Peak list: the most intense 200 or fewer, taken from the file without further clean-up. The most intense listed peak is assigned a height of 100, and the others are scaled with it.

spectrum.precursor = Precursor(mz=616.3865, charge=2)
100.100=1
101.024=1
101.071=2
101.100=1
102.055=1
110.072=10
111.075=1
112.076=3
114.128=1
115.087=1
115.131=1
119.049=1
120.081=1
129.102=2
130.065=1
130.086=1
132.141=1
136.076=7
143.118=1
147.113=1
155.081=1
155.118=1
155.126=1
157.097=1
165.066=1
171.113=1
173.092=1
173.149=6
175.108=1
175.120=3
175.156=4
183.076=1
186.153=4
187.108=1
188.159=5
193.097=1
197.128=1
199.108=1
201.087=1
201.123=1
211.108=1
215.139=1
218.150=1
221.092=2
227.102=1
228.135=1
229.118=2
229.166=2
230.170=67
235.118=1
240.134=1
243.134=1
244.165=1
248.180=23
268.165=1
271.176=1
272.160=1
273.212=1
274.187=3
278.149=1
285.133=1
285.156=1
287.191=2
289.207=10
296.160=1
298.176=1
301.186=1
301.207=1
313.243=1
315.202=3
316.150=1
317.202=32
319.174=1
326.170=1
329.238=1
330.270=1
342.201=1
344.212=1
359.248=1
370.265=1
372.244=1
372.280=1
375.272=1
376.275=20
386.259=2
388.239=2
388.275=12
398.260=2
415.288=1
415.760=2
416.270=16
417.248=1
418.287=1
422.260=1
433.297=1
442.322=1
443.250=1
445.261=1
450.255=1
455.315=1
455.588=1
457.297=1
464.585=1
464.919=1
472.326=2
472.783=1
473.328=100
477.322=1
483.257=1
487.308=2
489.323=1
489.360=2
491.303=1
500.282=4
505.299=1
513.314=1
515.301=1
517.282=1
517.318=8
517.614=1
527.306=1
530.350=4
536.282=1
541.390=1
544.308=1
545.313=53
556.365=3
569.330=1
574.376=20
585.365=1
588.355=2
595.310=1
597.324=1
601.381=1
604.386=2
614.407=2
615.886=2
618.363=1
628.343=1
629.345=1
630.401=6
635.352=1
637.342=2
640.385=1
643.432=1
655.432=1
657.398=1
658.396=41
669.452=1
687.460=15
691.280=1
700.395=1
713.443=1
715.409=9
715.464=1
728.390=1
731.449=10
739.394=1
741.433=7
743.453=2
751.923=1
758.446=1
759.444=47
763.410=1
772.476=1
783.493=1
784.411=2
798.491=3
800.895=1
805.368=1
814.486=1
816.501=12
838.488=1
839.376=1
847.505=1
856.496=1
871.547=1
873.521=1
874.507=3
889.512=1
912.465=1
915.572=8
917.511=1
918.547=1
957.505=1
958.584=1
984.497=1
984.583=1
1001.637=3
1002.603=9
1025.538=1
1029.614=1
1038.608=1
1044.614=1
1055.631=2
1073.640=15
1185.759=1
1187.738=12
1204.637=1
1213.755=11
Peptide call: (+229.16)-SVELTPK(+229.16) (secure, 99%)
Monoisotopic mass: 1230.7589 Da | Precursor mass error: -0.4 ppm | Matched intensity: 65% | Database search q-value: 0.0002 | Protein's organism: Staphylococcus aureus | Observed mass: 1230.758 Da
Identified fragments: y2 473.328 | cleaved tag 230.170 | b3 545.313 | b5 759.444 | b4 658.396 | b1 317.202 | y3 574.376 | y1 376.275 | b2 416.270 | y4 687.460 | y5 816.501 | a2 388.275 | a1 289.207 | a5 731.449 | a3 517.318 | y6 915.572 | b5-H2O 741.433 | a4 630.401 | y3-H2O 556.365 | y5-H2O 798.491 | b2-H2O 398.260 | int(VE) 229.118 | imm(E) 102.055 | y4-H2O 669.452 | int(LT) 215.139 | b4-H2O 640.385 | b3-H2O 527.306 | int(TP-CO) 171.113 | b6 856.496 | int(VE-CO) 201.123 | int(EL) 243.134 | y2-H2O 455.315 | y1-NH3 359.248 | b6-H2O 838.488 | int(VEL) 342.201 | int(TP) 199.108 | int(LT-H2O) 197.128 | int(VE-H2O) 211.108 | int(VELT) 443.250

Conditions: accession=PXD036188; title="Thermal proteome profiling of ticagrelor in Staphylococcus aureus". Organism(s): Staphylococcus aureus. The sample: tmt mix: ticagrelor doses and temperatures (2D thermal proteome profiling). Digestion: trypsin. The spectra were recorded on Q Exactive.